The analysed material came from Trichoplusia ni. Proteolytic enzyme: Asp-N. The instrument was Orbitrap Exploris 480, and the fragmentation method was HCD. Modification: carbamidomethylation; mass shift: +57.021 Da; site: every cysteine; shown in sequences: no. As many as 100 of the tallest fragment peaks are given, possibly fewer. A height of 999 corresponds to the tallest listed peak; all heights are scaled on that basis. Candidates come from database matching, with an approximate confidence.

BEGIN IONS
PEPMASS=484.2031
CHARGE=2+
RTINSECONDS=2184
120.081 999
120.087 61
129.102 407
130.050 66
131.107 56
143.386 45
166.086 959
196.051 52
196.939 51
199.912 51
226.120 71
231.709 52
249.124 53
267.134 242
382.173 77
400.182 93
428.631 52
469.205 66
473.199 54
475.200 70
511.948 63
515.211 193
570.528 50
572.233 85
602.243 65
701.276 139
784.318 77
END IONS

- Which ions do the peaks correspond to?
  120.081 immonium F, 166.086 y1, 249.124 y2-H2O, 267.134 y2, 382.173 b4-H2O, 400.182 b4, 475.200 precursor-H2O^2, 515.211 b5, 572.233 b6, 701.276 b7, 784.318 b8-H2O

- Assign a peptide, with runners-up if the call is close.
  1. (ac)-GDKGDGETF	secure, 99%

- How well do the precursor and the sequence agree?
  Theoretical m/z 484.2038; mass error -1.5 ppm.